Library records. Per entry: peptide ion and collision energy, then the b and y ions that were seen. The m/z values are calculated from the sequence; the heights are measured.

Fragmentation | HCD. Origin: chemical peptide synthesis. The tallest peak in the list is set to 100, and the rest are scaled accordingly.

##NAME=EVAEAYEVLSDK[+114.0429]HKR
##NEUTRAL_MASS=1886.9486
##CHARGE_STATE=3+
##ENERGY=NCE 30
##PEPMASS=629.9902
m/z (Th)	relative abundance	Ion
175.1190	8	y1
229.1183	17	b2
300.1554	4	b3
303.2139	4	y2
341.7090	2	y4^2
429.1980	2	b4
440.2728	4	y3
442.7385	7	y6^2
499.2805	14	y7^2
548.8147	20	y8^2
613.3360	31	y9^2
663.2985	4	b6
682.4107	8	y4
694.8677	67	y10^2
730.3862	100	y11^2
794.9075	44	y12^2
797.4377	7	y5
830.4261	99	y13^2
879.9603	2	y14^2
884.4697	21	y6
997.5538	17	y7
1096.6222	8	y8
1225.6648	4	y9
END

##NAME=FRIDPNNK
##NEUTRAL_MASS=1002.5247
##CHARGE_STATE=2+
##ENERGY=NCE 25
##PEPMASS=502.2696
m/z (Th)	relative abundance	Ion
147.1128	8	y1
261.1557	6	y2
304.1768	2	b2
375.1987	1	y3
417.2609	1	b3
429.2169	2	b7^2
472.2514	70	y4
532.2878	100	b4
629.3406	1	b5
700.3624	1	y6
743.3835	12	b6
857.4265	12	b7
END

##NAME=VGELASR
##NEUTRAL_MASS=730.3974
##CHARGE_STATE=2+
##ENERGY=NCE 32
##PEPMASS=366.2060
m/z (Th)	relative abundance	Ion
157.0972	16	b2
175.1190	17	y1
262.1510	8	y2
286.1397	6	b3
333.1881	24	y3
446.2722	35	y4
575.3148	23	y5
632.3362	100	y6
END

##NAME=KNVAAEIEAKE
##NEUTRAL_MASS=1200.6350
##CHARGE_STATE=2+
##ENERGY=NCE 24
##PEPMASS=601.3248
m/z (Th)	relative abundance	Ion
148.0604	15	y1
243.1452	13	b2
276.1554	48	y2
342.2136	24	b3
347.1925	78	y3
413.2507	22	b4
428.2322	7	b8^2
476.2351	20	y4
484.2878	22	b5
527.7982	28	b10^2
589.3192	22	y5
613.3304	24	b6
718.3618	17	y6
726.4145	28	b7
789.3989	33	y7
855.4570	74	b8
860.4360	54	y8
926.4942	100	b9
959.5044	41	y9
1054.5891	9	b10
1073.5474	76	y10
END

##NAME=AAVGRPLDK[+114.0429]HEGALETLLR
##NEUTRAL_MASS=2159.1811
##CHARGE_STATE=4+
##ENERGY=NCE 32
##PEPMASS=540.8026
m/z (Th)	relative abundance	Ion
143.0815	20	b2
175.1190	15	y1
201.1472	2	y3^2
242.1499	2	b3
251.6710	2	y4^2
288.2030	13	y2
401.2871	10	y3
501.2849	3	y9^2
502.3347	29	y4
569.3126	2	y14^3
569.8144	7	y10^2
621.3463	4	y15^3
631.3774	21	y5
640.3535	38	y16^3
644.8415	5	b11^2
673.3762	100	y17^3
690.8834	21	y11^2
697.0553	38	y18^3
708.8707	7	b13^2
744.4614	11	y6
765.4128	7	b14^2
780.4363	7	b8
815.4985	6	y7
829.9341	5	b15^2
853.4652	4	y14^2
872.5200	29	y8
1001.5626	22	y9
1138.6215	2	y10
END

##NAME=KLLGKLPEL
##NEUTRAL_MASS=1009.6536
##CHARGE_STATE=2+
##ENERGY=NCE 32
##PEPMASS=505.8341
m/z (Th)	relative abundance	Ion
132.1019	11	y1
242.1863	17	b2
261.1445	6	y2
355.2704	12	b3
358.1973	100	y3
375.7654	3	b7^2
412.2918	82	b4
440.2867	18	b8^2
471.2813	24	y4
540.3868	11	b5
599.3763	5	y5
653.4709	23	b6
656.3978	29	y6
769.4818	56	y7
879.5662	5	b8
882.5659	17	y8
END

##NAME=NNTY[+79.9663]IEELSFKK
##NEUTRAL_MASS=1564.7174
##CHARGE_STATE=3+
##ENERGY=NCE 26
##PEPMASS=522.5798
m/z (Th)	relative abundance	Ion
147.1128	15	y1
229.0931	26	b2
275.2078	9	y2
311.6998	21	y5^2
330.1408	3	b3
376.2211	11	y6^2
422.2762	5	y3
440.7424	13	y7^2
497.2844	16	y8^2
509.3082	48	y4
573.1705	9	b4
618.7993	34	y9^2
622.3923	25	y5
669.3231	100	y10^2
726.3445	29	y11^2
751.4349	18	y6
815.2971	5	b6
880.4775	15	y7
944.3397	4	b7
993.5615	11	y8
END

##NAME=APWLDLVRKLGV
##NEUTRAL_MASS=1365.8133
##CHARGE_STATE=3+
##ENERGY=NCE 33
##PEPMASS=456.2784
m/z (Th)	relative abundance	Ion
118.0863	4	y1
169.0972	14	b2
175.1077	8	y2
288.1918	3	y3
355.1765	3	b3
392.7738	31	y7^2
416.2867	3	y4
450.2873	22	y8^2
506.8293	82	y9^2
572.3879	10	y5
599.8690	100	y10^2
648.3953	14	y11^2
671.4563	12	y6
784.5403	13	y7
899.5673	41	y8
1012.6514	19	y9
1198.7307	3	y10
END

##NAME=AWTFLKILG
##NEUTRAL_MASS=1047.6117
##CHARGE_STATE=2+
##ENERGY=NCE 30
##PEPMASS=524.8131
m/z (Th)	relative abundance	Ion
189.1234	27	y2
258.1237	100	b2
302.2074	4	y3
345.7311	6	y6^2
359.1714	13	b3
374.2130	1	b6^2
430.3024	24	y4
430.7551	2	b7^2
489.2946	1	y8^2
506.2398	2	b4
543.3865	28	y5
619.3239	10	b5
690.4549	24	y6
747.4188	5	b6
791.5026	52	y7
860.5029	29	b7
END

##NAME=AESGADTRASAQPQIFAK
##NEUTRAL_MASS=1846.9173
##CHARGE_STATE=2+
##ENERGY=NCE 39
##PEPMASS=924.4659
m/z (Th)	relative abundance	Ion
147.1128	33	y1
201.0870	24	b2
218.1499	43	y2
288.1190	8	b3
365.2183	35	y3
416.1776	3	b5
478.3024	10	y4
509.2334	3	b11^2
531.2045	2	b6
573.2627	6	b12^2
621.7891	4	b13^2
685.8184	4	b14^2
703.4138	11	y6
788.3533	8	b8
859.3904	4	b9
946.4225	15	b10
1017.4596	26	b11
1145.5182	100	b12
1370.6295	23	b14
END

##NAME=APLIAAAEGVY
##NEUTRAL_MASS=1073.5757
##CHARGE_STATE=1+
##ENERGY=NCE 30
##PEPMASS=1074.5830
m/z (Th)	relative abundance	Ion
169.0972	17	b2
182.0812	4	y1
282.1812	80	b3
395.2653	98	b4
466.3024	100	b5
537.3395	99	b6
608.3766	45	b7
737.4192	21	b8
794.4407	41	b9
893.5091	10	b10
END

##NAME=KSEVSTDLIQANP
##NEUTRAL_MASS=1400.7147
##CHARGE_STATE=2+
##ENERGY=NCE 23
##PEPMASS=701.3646
m/z (Th)	relative abundance	Ion
116.0706	94	y1
230.1135	51	y2
301.1506	20	y3
345.1768	5	b3
429.2092	19	y4
430.7216	9	b8^2
444.2453	20	b4
487.2637	31	b9^2
531.2773	6	b5
542.2933	14	y5
551.2930	66	b10^2
586.8115	73	b11^2
632.3250	6	b6
643.8329	71	b12^2
747.3519	11	b7
860.4360	53	b8
973.5201	100	b9
1101.5786	46	b10
1172.6157	60	b11
1286.6587	55	b12
END